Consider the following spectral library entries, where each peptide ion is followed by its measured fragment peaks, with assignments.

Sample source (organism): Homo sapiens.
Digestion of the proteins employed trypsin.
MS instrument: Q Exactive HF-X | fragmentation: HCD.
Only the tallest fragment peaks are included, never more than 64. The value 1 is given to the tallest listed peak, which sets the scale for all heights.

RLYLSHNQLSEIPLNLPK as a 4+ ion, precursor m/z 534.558
x:101.071 y:0.048 ann:Imm-Q
x:102.055 y:0.133 ann:Imm-E
x:110.072 y:0.047 ann:Imm-H
x:114.479 y:0.034
x:120.080 y:0.035
x:129.103 y:0.112 ann:y1-H2O
x:130.087 y:0.036 ann:y1-NH3
x:136.076 y:0.060 ann:Imm-Y
x:147.113 y:0.112 ann:y1
x:183.150 y:0.119 ann:internal IP-CO
x:199.071 y:0.069 ann:internal SE-H2O
x:211.144 y:0.113 ann:internal IP
x:212.444 y:0.070
x:212.464 y:0.067
x:215.140 y:0.049
x:217.082 y:0.050 ann:internal SE
x:226.155 y:0.063 ann:y2-H2O
x:228.136 y:0.054 ann:internal LN
x:243.110 y:0.060 ann:internal NQ
x:244.166 y:0.293 ann:y2
x:280.486 y:0.037
x:301.313 y:0.099
x:318.792 y:0.038
x:325.188 y:0.439 ann:internal PLN
x:341.219 y:0.783 ann:y6++
x:342.217 y:0.035
x:357.249 y:0.067 ann:y3
x:385.718 y:0.067 ann:b6++
x:404.893 y:0.039 ann:b10+++
x:410.276 y:0.119
x:421.244 y:0.043
x:433.250 y:0.061
x:438.271 y:0.213 ann:internal IPLN
x:442.742 y:0.255 ann:b7++
x:450.772 y:0.036
x:451.257 y:0.194
x:457.241 y:0.034
x:471.294 y:0.129 ann:y4
x:492.771 y:0.232
x:497.767 y:0.034 ann:b8-H2O++
x:498.261 y:0.052 ann:b8-NH3++
x:506.772 y:1.000 ann:b8++
x:540.800 y:0.041
x:546.341 y:0.055 ann:b4
x:549.313 y:0.126
x:554.794 y:0.047 ann:b9-NH3++
x:563.313 y:0.522 ann:b9++
x:584.373 y:0.136 ann:y5
x:585.385 y:0.047
x:586.284 y:0.049
x:589.312 y:0.099
x:597.824 y:0.550 ann:b10-H2O++
x:606.826 y:0.182 ann:b10++
x:648.842 y:0.054
x:662.347 y:0.408 ann:b11-H2O++
x:671.351 y:0.375 ann:b11++
x:681.431 y:0.774 ann:y6
x:770.430 y:0.095 ann:b6
x:773.408 y:0.047
x:884.477 y:0.074 ann:b7
x:885.463 y:0.046
x:1087.424 y:0.038
x:1221.271 y:0.035
x:1871.186 y:0.037
Chance of being right: 99%